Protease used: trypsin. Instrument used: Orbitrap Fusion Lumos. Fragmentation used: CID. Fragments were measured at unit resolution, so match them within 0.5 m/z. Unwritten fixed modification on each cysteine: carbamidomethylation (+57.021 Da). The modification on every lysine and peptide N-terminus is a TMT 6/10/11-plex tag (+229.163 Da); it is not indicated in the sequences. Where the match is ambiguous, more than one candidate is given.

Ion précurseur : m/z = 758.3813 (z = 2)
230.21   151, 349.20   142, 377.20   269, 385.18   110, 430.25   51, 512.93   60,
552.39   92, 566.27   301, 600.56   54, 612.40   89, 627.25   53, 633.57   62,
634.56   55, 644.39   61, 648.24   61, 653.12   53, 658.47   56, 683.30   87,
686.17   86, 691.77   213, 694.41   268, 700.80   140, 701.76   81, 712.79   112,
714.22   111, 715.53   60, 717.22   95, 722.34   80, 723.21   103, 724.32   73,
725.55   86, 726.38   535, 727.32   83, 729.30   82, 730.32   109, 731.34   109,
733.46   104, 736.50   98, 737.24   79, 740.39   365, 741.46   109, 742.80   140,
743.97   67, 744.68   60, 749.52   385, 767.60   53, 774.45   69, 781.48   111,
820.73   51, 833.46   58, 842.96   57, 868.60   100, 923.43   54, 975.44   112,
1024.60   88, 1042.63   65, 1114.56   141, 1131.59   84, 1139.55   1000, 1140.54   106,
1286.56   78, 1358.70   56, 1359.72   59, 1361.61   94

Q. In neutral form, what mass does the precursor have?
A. Neutral mass = 2 × (m/z − 1.00728) = 1514.748 Da.

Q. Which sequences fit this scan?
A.
- FPCQAAARPGPD	99%

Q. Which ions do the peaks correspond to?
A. a1 (349.20); b1 (377.20); y4 (385.18); b8 2+ (566.27); y6 (612.40); y7 (683.30); y8-NH3 (737.24); precursor-H2O 2+ (749.52); b5 (833.46); b7 (975.44); y10 (1042.63); b8-NH3 (1114.56); b8 (1131.59); y11 (1139.55); y11 isotope (1140.54)

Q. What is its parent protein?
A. Protein FAM83H (FAM83H, Q6ZRV2), residues 548 to 559.

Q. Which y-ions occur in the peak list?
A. y4, y6, y7, y10 and y11.

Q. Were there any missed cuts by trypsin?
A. No, none.

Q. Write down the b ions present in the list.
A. b1, b5, b7 and b8.